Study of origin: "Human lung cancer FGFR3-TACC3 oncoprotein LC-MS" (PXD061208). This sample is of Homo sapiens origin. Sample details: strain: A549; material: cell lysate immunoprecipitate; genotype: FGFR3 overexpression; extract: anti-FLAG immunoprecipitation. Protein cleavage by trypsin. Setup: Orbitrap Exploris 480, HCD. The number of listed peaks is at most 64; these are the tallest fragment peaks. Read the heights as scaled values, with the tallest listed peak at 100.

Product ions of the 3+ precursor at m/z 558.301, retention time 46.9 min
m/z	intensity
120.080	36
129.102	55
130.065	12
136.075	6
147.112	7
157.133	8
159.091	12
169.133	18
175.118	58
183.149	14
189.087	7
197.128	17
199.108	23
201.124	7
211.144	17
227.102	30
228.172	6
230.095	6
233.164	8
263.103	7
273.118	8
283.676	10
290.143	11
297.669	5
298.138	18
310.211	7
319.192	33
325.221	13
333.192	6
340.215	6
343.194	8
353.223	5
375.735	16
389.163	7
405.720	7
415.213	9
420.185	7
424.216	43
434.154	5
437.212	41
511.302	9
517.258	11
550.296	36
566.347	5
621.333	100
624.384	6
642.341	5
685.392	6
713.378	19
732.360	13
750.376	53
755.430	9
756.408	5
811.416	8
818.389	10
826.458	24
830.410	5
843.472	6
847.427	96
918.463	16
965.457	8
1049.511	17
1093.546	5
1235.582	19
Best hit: LPVKWMAPEALFDR
Match probability: 99%
Elemental formula: C79H121N19O19S
Matched intensity: 75%
Bonds covered: 12 of 13
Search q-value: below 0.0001
Measured neutral mass: 1671.881 Da
Fragment annotation:
120.080	36	imm F
129.102	55	?
130.065	12	?
136.075	6	?
147.112	7	?
157.133	8	?
159.091	12	imm W
169.133	18	PV-CO internal
175.118	58	y1
183.149	14	a2
189.087	7	?
197.128	17	PV internal
199.108	23	PE-CO internal
201.124	7	?
211.144	17	b2
227.102	30	PE internal
228.172	6	VK internal
230.095	6	?
233.164	8	?
263.103	7	FD internal
273.118	8	y2-NH3
283.676	10	?
290.143	11	y2
297.669	5	?
298.138	18	APE internal
310.211	7	b3
319.192	33	?
325.221	13	PVK internal
333.192	6	?
340.215	6	?
343.194	8	?
353.223	5	?
375.735	16	?
389.163	7	WMA internal
405.720	7	?
415.213	9	y7-H2O(2+)
420.185	7	y3-NH3
424.216	43	y7(2+)
434.154	5	?
437.212	41	y3
511.302	9	PVKW internal
517.258	11	KWMA internal
550.296	36	y4
566.347	5	?
621.333	100	y5
624.384	6	b5
642.341	5	PVKWM internal
685.392	6	?
713.378	19	PVKWMA internal
732.360	13	y6-H2O
750.376	53	y6
755.430	9	b6
756.408	5	?
811.416	8	?
818.389	10	?
826.458	24	b7
830.410	5	?
843.472	6	?
847.427	96	y7
918.463	16	y8
965.457	8	?
1049.511	17	y9
1093.546	5	?
1235.582	19	y10